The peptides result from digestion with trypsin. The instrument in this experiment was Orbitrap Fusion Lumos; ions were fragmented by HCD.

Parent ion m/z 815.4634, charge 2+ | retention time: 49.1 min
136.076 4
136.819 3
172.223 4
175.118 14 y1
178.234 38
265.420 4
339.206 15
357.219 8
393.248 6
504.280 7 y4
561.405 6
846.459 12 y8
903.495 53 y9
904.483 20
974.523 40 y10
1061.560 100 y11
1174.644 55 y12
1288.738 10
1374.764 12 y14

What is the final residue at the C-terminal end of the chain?
R (arginine).

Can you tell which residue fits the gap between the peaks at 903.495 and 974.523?
They sit 71.028 apart, and that matches alanine (A) (residue mass 71.037).

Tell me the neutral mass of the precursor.
With 1.00728 as the proton mass, (m/z − 1.00728) × 2 = 1628.912 Da.

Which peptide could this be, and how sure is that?
VGVSLLSAGGSVVLTDR
Probability: 99%

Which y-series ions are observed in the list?
y1, y4, y8, y9, y10, y11, y12 and y14.

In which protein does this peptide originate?
Carbonic anhydrase (A0A075WUA8), residues 252 to 268.